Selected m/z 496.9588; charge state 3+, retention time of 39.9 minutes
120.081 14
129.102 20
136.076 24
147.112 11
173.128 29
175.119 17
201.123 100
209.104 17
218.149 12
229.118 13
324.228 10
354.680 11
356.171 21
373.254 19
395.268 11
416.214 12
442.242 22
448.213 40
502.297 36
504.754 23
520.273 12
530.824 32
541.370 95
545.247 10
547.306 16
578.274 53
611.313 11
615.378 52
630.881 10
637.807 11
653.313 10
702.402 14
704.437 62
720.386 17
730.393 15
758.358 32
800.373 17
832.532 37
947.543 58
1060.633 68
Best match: DITVLDKYPLLAK
Conf.: almost certain, 99%
Modified residues: none
Chemical formula: C70H117N15O20
Precursor mass error: -3.6 ppm
Cleavages seen: 7 of 12
Protein: GST C-terminal domain-containing protein (PPAR00522_LOCUS1047, A0A7S0UPD7)
Precursor neutral mass: 1487.855 Da
Peak assignments:
  129.10 y(1)-H2O
  136.08 Y immonium
  147.11 y(1)
  201.12 a(2)
  218.15 y(2)
  229.12 b(2)
  324.23 internal PLL
  520.27 internal LDKY
  530.82 y(9)++
  541.37 y(5)
  630.88 y(11)++
  704.44 y(6)
  832.53 y(7)
  1060.63 y(9)

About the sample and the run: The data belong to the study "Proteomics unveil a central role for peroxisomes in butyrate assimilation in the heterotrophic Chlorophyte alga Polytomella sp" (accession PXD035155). The analysed material came from Polytomella sp. SAG 198.80. Conditions of this sample: strain: SAG 198.80; material: cells; medium: HBP medium with butyrate (1 gC/L); time: exponential growth phase. The protease used was trypsin. The instrument in this experiment was Q Exactive HF.